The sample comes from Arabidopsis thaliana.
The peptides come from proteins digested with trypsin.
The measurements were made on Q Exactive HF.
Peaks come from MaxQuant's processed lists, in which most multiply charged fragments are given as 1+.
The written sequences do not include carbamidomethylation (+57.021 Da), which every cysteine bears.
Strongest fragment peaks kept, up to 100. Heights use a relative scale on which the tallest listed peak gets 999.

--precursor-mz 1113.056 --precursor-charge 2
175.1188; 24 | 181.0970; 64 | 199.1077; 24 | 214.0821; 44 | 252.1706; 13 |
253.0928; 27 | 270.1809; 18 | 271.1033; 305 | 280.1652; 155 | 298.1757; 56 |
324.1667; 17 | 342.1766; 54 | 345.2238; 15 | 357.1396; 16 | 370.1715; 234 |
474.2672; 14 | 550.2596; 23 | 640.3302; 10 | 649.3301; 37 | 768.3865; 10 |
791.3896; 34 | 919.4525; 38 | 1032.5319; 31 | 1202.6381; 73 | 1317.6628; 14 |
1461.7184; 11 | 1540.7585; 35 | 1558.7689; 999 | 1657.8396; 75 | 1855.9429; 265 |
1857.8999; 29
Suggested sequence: [+27.9949]-NAGVPTVPGSDGLLQSTEEAVR (strong)
Chemical formula: C93H153N27O36
Matched intensity: 96%
Backbone bonds with an ion: 14 of 21
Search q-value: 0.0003
Residues whose order the peaks leave open: N1-A2, P5-T6, G9-S10, G12-L13, S16-E18, A20-V21
Identified fragments: y1 = 175.1188, internal-PT-H2O = 181.0970, internal-PT = 199.1077, b2 = 214.0821, b3-H2O = 253.0928, b3 = 271.1033, internal-VPT-H2O = 280.1652, internal-VPT = 298.1757, a4 = 342.1766, y3 = 345.2238, internal-PGSD = 357.1396, b4 = 370.1715, y4 = 474.2672, b6-H2O = 550.2596, b7-H2O = 649.3301, y7 = 791.3896, y8 = 919.4525, y9 = 1032.5319, y11 = 1202.6381, y12 = 1317.6628, y14 = 1461.7184, y15-H2O = 1540.7585, y15 = 1558.7689, y16 = 1657.8396, y18 = 1855.9429